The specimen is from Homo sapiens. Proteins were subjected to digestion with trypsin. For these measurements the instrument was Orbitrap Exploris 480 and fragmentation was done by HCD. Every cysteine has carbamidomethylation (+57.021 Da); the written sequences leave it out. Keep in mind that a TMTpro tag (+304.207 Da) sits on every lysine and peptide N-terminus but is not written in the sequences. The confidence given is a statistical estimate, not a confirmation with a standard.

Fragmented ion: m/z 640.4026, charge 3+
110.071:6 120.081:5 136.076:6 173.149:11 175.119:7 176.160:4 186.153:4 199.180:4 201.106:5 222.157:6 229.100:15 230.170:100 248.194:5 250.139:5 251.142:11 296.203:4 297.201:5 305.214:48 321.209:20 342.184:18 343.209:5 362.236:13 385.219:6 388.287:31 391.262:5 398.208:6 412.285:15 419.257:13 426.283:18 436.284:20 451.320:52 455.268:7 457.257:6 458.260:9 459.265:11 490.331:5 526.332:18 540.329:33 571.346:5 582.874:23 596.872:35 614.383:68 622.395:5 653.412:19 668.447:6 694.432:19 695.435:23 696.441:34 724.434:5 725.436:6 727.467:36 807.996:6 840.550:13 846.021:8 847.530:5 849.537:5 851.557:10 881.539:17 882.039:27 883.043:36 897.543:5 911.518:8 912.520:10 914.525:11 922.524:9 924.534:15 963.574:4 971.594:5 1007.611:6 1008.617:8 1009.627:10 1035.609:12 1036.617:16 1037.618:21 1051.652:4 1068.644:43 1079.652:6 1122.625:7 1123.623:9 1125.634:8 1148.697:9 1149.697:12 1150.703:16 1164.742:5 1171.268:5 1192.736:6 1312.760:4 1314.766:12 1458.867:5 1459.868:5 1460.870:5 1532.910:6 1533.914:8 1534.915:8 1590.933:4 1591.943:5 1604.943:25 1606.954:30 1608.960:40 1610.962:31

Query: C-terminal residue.
K, lysine.

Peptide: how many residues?
9 residues long.

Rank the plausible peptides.
GGKPMIIYK
Confidence: high

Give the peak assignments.
451.320,y1+ +K
614.383,y2+ +Y
727.467,y3+ +I
840.550,y4+ +I
971.594,y5+ +M
1068.644,y6+ +P
362.236,b1+ +G
419.257,b2+ +G
851.557,b3+ +K
426.283,b3++
1079.652,b5+ +PM
540.329,b5++
1192.736,b6+ +I
596.872,b6++
653.412,b7++ +I
391.262,a2+
1051.652,a5+
1164.742,a6+
342.184,internal PMI
455.268,internal PMII
136.076,imm. Y
305.214,intact tag

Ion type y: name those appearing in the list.
y1, y2, y3, y4, y5 and y6.